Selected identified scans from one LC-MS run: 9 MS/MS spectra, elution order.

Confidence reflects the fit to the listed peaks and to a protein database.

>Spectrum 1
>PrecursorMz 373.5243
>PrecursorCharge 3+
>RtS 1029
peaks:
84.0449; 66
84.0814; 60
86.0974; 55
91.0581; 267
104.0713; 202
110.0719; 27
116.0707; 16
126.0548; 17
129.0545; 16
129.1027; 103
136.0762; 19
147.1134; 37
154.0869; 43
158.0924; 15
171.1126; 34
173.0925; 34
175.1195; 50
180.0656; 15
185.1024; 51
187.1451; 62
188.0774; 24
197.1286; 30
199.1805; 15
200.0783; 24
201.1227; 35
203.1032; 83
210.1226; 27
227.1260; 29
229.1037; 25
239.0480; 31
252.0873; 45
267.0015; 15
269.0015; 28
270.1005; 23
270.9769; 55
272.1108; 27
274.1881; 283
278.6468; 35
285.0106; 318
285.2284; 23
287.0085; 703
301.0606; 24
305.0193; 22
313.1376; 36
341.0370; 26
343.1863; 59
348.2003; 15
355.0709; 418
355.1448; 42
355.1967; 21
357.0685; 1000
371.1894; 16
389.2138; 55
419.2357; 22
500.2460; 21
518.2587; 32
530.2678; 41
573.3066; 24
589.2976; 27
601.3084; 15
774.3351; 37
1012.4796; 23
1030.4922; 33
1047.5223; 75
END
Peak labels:
175.1195 y1
274.1881 y2
389.2138 y3
518.2587 y4
589.2976 y5
1047.5223 y9
158.0924 b3++
530.2678 b5
601.3084 b6
500.2460 y4-H2O
1030.4922 y9-NH3
84.0449 immonium E-H2O
Top hit: ASRSQAEDVR
Confidence: very likely
Not ruled out: n/a
Calculated monoisotopic mass: 1117.5476 Da
Order not fixed by the main ion series: S2-R3, S4-Q5

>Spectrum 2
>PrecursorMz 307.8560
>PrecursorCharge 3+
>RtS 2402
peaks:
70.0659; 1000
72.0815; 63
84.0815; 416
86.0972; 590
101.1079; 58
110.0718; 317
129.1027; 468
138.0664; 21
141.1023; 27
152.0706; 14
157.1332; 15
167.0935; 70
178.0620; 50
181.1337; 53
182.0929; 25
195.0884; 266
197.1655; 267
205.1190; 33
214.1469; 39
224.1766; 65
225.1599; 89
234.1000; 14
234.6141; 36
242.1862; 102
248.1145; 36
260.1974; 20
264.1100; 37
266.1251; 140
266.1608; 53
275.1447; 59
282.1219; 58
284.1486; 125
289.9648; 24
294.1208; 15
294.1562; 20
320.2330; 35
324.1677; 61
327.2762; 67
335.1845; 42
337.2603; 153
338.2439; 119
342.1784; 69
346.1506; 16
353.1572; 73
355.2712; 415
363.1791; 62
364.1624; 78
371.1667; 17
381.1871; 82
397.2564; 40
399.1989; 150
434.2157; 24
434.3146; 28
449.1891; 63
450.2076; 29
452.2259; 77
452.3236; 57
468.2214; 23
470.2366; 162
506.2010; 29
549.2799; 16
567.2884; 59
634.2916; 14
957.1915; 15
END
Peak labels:
205.1190 y2
342.1784 y3
399.1989 y4
470.2366 y5
567.2884 y6
284.1486 y6++
242.1862 b2
355.2712 b3
452.3236 b4
324.1677 y3-H2O
381.1871 y4-H2O
452.2259 y5-H2O
549.2799 y6-H2O
275.1447 y6-H2O++
224.1766 b2-H2O
225.1599 b2-NH3
337.2603 b3-H2O
338.2439 b3-NH3
434.3146 b4-H2O
101.1079 a1
327.2762 a3
167.0935 GH-CO internal
195.0884 GH internal
264.1100 GHS-H2O internal
266.1251 AGH internal
282.1219 GHS internal
353.1572 AGHS internal
363.1791 PAGH internal
450.2076 PAGHS internal
70.0659 immonium P
72.0815 immonium V
84.0815 immonium K-NH3
86.0972 immonium L/I
110.0718 immonium H
Top hit: KLLPAGHSV
Confidence: near certain
Not ruled out: n/a
Calculated monoisotopic mass: 920.5444 Da
Order not fixed by the main ion series: K1-L2, S8-V9

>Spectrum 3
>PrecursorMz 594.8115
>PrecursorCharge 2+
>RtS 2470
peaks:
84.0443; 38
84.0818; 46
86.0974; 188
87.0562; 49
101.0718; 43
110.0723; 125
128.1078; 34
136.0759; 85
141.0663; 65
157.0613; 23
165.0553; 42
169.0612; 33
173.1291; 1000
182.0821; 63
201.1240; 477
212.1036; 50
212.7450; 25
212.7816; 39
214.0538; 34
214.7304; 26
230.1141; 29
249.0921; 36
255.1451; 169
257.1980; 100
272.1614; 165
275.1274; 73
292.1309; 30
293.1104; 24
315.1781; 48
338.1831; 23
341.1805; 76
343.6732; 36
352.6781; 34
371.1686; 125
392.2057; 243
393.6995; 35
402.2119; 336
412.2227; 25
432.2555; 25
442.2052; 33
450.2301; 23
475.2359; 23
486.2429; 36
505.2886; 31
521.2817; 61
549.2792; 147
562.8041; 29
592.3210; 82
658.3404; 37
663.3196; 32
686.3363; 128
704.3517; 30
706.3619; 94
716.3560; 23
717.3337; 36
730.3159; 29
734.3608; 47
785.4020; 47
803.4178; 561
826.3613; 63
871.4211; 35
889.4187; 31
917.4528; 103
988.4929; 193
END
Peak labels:
255.1451 y2
392.2057 y3
505.2886 y4
592.3210 y5
706.3619 y6
803.4178 y7
402.2119 y7++
917.4528 y8
988.4929 y9
201.1240 b2
272.1614 b3
785.4020 y7-H2O
393.6995 y7-NH3++
450.2301 y8-H2O++
486.2429 y9-NH3++
173.1291 a2
212.1036 NP internal
275.1274 HH internal
338.1831 SLH internal
412.2227 PNSL internal
549.2792 PNSLH internal
686.3363 PNSLHH internal
86.0974 immonium L/I
87.0562 immonium N
110.0723 immonium H
Top hit: SIANPNSLHHV
Confidence: near certain
Not ruled out: n/a
Calculated monoisotopic mass: 1187.6047 Da
Order not fixed by the main ion series: S1-I2, H10-V11

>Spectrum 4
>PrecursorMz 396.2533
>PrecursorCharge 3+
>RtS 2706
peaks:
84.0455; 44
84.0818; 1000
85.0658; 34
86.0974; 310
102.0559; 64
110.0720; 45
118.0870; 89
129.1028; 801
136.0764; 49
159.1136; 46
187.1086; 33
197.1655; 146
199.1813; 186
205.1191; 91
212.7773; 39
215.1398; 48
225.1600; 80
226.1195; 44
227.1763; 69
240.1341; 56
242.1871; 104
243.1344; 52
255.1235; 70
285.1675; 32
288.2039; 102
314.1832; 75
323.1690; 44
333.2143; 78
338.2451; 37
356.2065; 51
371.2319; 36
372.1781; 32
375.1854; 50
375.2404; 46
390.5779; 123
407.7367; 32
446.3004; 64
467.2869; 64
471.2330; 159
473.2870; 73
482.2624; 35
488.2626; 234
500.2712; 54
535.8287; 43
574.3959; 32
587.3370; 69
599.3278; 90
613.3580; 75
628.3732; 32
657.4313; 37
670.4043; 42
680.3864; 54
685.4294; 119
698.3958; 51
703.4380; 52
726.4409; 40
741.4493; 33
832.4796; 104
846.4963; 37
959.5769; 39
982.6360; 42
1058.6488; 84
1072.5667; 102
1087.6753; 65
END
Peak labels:
118.0870 y1
205.1191 y2
333.2143 y3
446.3004 y4
574.3959 y5
703.4380 y6
832.4796 y7
473.2870 y8++
1058.6488 y9
242.1871 b2
613.3580 b5
741.4493 b6
371.2319 b6++
982.6360 b8
187.1086 y2-H2O
215.1398 y4-NH3++
685.4294 y6-H2O
407.7367 y7-H2O++
225.1600 b2-NH3
338.2451 b3-NH3
467.2869 b4-NH3
390.5779 p-NH3+++
372.1781 LEE internal
500.2712 LEEK internal
84.0455 immonium E-H2O
84.0818 immonium K-NH3
86.0974 immonium L/I
102.0559 immonium E
Top hit: KLLEEKLKSV
Confidence: near certain
Not ruled out: n/a
Calculated monoisotopic mass: 1185.7333 Da
Order not fixed by the main ion series: none

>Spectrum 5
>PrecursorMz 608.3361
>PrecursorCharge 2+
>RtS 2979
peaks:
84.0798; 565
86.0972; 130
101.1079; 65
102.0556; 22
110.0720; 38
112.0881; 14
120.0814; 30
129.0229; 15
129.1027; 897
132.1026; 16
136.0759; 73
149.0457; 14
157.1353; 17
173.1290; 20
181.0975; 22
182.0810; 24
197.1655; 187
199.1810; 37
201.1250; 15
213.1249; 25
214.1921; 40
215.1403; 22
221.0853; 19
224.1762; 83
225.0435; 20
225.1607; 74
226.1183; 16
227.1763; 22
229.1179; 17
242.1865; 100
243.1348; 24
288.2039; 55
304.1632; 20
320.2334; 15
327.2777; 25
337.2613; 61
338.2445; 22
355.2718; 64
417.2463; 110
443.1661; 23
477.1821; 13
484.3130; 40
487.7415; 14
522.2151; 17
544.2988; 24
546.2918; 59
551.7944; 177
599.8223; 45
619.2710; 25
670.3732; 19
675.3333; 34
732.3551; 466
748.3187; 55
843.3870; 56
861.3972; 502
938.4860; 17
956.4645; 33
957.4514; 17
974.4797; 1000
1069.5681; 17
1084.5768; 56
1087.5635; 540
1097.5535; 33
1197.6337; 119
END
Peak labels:
132.1026 y1
288.2039 y2
417.2463 y3
546.2918 y4
675.3333 y5
732.3551 y6
861.3972 y7
974.4797 y8
487.7415 y8++
1087.5635 y9
242.1865 b2
355.2718 b3
484.3130 b4
670.3732 b6
1084.5768 b9
843.3870 y7-H2O
956.4645 y8-H2O
957.4514 y8-NH3
1069.5681 y9-H2O
224.1762 b2-H2O
225.1607 b2-NH3
337.2613 b3-H2O
338.2445 b3-NH3
101.1079 a1
214.1921 a2
327.2777 a3
599.8223 p-NH3++
199.1810 LL-CO internal
215.1403 LE-CO internal
227.1763 LL internal
243.1348 LE internal
84.0798 immonium K-NH3
86.0972 immonium L/I
102.0556 immonium E
112.0881 immonium R-NH3
Top hit: KLLEGEEERL
Confidence: near certain
Not ruled out: n/a
Calculated monoisotopic mass: 1214.6507 Da
Order not fixed by the main ion series: none

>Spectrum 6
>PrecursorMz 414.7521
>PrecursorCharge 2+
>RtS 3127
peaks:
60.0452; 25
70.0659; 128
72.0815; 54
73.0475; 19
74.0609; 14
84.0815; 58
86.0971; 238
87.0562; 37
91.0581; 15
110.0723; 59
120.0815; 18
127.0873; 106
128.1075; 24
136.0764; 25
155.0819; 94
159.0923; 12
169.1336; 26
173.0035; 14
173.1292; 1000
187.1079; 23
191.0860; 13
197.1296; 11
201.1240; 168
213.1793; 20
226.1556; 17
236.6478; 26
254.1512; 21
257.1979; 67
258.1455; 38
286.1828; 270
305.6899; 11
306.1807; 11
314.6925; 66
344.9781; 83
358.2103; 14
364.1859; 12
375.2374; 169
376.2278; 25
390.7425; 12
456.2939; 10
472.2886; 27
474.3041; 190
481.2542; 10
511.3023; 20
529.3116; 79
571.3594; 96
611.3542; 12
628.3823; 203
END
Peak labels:
375.2374 y3
474.3041 y4
571.3594 y5
286.1828 y5++
628.3823 y6
314.6925 y6++
201.1240 b2
258.1455 b3
358.2103 y3-NH3
456.2939 y4-H2O
611.3542 y6-NH3
305.6899 y6-H2O++
306.1807 y6-NH3++
60.0452 a1
173.1292 a2
127.0873 GP-CO internal
155.0819 GP internal
169.1336 PV-CO internal
197.1296 PV internal
254.1512 GPV internal
70.0659 immonium P
72.0815 immonium V
74.0609 immonium T
86.0971 immonium L/I
Top hit: SLGPVTRV
Confidence: near certain
Not ruled out: n/a
Calculated monoisotopic mass: 827.4865 Da
Order not fixed by the main ion series: S1-L2, T6-V8

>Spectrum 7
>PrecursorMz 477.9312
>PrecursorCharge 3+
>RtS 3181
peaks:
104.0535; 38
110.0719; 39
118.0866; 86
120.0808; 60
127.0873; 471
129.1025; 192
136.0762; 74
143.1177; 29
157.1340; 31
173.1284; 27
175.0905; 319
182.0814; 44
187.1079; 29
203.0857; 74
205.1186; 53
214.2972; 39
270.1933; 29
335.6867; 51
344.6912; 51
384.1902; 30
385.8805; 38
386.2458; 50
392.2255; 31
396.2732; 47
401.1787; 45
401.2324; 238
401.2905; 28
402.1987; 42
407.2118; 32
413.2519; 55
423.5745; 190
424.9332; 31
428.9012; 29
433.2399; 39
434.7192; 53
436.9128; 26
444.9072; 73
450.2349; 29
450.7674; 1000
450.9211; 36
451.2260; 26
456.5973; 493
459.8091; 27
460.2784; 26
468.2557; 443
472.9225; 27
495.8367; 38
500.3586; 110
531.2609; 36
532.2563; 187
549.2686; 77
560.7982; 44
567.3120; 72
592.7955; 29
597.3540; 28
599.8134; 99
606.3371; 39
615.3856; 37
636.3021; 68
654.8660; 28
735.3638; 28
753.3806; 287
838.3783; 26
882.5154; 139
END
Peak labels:
118.0866 y1
500.3586 y4
615.3856 y5
386.2458 y6++
450.7674 y7++
270.1933 b2
532.2563 b4
882.5154 y7-H2O
127.0873 b2-NH3++
468.2557 b4-CH4SO
592.7955 b9-NH3++
456.5973 p-CH4SO+++
401.1787 DER internal
104.0535 immonium M
Top hit: RLM(ox)DERDLRLV
Confidence: near certain
Not ruled out: n/a
Calculated monoisotopic mass: 1430.7664 Da
Order not fixed by the main ion series: R1-L2, M3-D4, L8-L10

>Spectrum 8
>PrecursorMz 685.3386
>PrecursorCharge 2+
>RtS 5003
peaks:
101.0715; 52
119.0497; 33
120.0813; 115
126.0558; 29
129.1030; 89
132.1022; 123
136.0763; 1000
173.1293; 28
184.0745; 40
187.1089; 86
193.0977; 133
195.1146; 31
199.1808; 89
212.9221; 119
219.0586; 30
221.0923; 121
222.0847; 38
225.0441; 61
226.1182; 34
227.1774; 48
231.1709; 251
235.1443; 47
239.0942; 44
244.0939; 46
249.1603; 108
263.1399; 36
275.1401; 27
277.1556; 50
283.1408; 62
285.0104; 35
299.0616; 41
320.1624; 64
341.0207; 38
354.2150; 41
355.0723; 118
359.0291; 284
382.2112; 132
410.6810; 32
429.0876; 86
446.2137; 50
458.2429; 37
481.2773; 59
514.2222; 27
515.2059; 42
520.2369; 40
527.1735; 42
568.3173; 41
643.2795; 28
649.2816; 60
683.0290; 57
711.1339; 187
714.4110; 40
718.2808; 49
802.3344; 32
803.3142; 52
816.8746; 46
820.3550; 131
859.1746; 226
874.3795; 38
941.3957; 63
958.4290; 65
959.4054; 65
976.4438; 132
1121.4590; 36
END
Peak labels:
132.1022 y1
231.1709 y2
277.1556 b2
520.2369 b4
649.2816 b5
820.3550 b7
976.4438 b9
802.3344 b7-H2O
803.3142 b7-NH3
958.4290 b9-H2O
959.4054 b9-NH3
249.1603 a2
320.1624 VGY internal
101.0715 immonium Q
136.0763 immonium Y
Top hit: YLQDENGVGYVL
Confidence: near certain
Not ruled out: n/a
Calculated monoisotopic mass: 1368.6561 Da
Order not fixed by the main ion series: Y1-L2, Q3-D4, N6-G7, V8-G9

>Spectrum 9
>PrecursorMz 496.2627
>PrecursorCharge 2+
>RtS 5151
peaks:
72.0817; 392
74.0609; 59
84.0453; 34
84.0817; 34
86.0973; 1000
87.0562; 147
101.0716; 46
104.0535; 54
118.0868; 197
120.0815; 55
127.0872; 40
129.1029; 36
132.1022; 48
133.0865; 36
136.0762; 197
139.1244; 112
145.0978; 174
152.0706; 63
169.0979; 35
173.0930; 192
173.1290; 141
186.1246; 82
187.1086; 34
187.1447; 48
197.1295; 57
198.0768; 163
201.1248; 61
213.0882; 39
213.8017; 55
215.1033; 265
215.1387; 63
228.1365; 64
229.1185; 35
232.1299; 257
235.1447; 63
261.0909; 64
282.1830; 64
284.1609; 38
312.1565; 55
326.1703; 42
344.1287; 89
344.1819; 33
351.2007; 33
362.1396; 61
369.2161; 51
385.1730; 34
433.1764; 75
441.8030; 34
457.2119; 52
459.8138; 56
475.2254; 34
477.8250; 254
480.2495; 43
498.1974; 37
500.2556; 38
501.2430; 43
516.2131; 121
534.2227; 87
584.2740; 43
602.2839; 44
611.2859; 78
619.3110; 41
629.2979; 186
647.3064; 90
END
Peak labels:
118.0868 y1
232.1299 y2
173.0930 b2
433.1764 b4
534.2227 b5
647.3064 b6
215.1033 y2-NH3
516.2131 b5-H2O
629.2979 b6-H2O
74.0609 a1
145.0978 a2
619.3110 a6
187.1447 TL-CO internal
197.1295 TL-H2O internal
215.1387 TL internal
228.1365 IN internal
261.0909 ME internal
326.1703 ETL-H2O internal
344.1287 MET-H2O internal
344.1819 ETL internal
362.1396 MET internal
475.2254 METL internal
72.0817 immonium V
84.0453 immonium E-H2O
86.0973 immonium L/I
87.0562 immonium N
104.0535 immonium M
Top hit: TAMETLINV
Confidence: very likely
Not ruled out: VESSMILNV, long shot
Calculated monoisotopic mass: 990.5056 Da
Order not fixed by the main ion series: T1-A2, M3-E4

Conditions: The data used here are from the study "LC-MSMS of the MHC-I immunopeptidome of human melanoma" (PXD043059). Sample origin: Homo sapiens. Recorded for this sample: extract: MHC class I immunoprecipitated peptides. Data were acquired on peptides that had not been treated with a protease. Recorded on orbitrap.